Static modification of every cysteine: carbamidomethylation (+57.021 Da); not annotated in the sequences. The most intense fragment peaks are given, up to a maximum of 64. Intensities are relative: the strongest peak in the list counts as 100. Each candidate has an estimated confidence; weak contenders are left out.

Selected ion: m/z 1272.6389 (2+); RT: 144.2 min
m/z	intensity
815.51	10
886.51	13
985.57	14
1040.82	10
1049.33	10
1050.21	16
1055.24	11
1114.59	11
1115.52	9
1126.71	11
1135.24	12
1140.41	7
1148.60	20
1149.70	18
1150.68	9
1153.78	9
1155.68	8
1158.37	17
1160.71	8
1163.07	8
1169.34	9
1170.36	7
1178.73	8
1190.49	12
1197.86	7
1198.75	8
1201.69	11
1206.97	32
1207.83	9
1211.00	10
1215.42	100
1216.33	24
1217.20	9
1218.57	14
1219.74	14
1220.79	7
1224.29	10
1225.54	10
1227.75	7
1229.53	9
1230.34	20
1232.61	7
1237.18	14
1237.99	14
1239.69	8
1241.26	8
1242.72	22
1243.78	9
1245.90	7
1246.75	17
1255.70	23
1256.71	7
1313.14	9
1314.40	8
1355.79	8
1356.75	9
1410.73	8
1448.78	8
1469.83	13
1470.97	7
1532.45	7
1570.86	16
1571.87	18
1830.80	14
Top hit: DNKDLECVTNLQEVARIVGNSGL, probability 99%
PTMs: only the fixed ones
Calculated monoisotopic mass: 2543.2650 Da
Precursor error: -0.7 ppm
Explained intensity: 40%
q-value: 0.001
Order not fixed by the main ion series: K3-V8, R16-N20
Marked peaks:
815.51,y_8+
886.51,y_9+
985.57,y_10+
1114.59,y_11+
1242.72,y_12+
1355.79,y_13+
1469.83,y_14+
1570.86,y_15+
1158.37,y_21++
1215.42,y_22++
1135.24,b_20++
1178.73,b_21++
1206.97,b_22++
1115.52,y_11+ isotope
1243.78,y_12+ isotope
1356.75,y_13+ isotope
1470.97,y_14+ isotope
1571.87,y_15+ isotope

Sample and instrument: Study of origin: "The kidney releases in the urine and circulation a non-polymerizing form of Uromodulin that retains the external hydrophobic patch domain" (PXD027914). Species sampled: Homo sapiens. Conditions of this sample: method: Orbitrap Fusion Lumos, chymotrypsin digest, CID. Cleaved with chymotrypsin. These are CID spectra. MS2 resolution: low (0.5 m/z tolerance).